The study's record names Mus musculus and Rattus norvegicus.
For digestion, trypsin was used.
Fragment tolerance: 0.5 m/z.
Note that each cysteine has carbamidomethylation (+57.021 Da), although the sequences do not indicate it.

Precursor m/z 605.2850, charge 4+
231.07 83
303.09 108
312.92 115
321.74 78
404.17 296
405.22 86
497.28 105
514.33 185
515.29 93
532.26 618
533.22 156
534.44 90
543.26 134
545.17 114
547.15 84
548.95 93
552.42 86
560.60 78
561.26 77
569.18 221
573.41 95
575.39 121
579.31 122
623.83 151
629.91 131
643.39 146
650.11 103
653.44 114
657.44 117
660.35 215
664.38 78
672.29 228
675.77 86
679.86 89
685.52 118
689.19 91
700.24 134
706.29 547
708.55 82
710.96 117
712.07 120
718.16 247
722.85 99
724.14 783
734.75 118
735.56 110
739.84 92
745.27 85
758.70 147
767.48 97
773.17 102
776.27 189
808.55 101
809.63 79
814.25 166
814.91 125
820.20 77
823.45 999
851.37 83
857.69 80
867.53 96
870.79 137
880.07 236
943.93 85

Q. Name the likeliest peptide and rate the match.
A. TEAESWYQTKYEELQQTAGR (99%)

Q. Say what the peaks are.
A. 303.09 -> y3+, 404.17 -> y4+, 532.26 -> y5+, 660.35 -> y6+, 706.29 -> y17+++, 231.07 -> b2+, 823.45 -> b13++, 880.07 -> b14++, 943.93 -> b15++, 321.74 -> y6-H2O++, 724.14 -> y18-H2O+++, 405.22 -> y4+ M+1, 533.22 -> y5+ M+1

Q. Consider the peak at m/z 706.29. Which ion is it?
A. The identity of the m/z 706.29 peak is y17+++: the last 17 residues (ESWYQTKYEELQQTAGR), charge 3+.